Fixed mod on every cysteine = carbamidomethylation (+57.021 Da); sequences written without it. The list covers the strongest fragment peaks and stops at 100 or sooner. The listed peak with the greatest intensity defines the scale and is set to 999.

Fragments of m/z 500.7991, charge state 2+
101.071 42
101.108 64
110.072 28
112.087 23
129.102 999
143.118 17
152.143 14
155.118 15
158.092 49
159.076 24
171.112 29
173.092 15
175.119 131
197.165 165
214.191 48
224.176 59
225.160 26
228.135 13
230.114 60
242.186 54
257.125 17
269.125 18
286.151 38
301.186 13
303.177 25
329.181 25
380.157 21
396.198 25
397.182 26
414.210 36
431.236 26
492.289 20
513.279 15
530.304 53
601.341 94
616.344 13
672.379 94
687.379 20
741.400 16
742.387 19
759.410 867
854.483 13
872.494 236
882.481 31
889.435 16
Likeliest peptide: KISAAVQQR
Certainty: confident
Also possible: none
Chemical formula: C42H77N15O13
Calculated mass: 999.5825 Da
Error: +1.1 ppm
Intensity explained: 61%
Bonds covered: 8 of 8
From protein: NAD(P)H-quinone oxidoreductase subunit 1 (ndhA, Q31NJ6)
Species: Synechococcus elongatus
Measured neutral mass: 999.584 Da
Fragment ions:
imm Q: 101.071
a1: 101.108
imm R-NH3: 112.087
internal AV-CO: 143.118
y1-NH3: 158.092
internal SA: 159.076
internal AV: 171.112
y1: 175.119
a2: 214.191
b2-H2O: 224.176
b2-NH3: 225.160
internal VQ: 228.135
internal SAA: 230.114
b2: 242.186
internal QQ: 257.125
y2-NH3: 286.151
y2: 303.177
internal SAAV: 329.181
y3-NH3: 414.210
y3: 431.236
p-NH3 2+: 492.289
y4-NH3: 513.279
y4: 530.304
y5: 601.341
y6: 672.379
y7-H2O: 741.400
y7-NH3: 742.387
y7: 759.410
y8-H2O: 854.483
y8: 872.494

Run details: The material is from Synechococcus elongatus PCC 7942 = FACHB-805. Recorded for this sample: strain: PCC 7942; material: isolated thylakoid membranes; genotype: wild type; medium: BG11; treatment: growth light (40 µmol photons m-2 s-1); time: 14 days. Proteins were digested with trypsin. The experiment used Q Exactive as its mass spectrometer.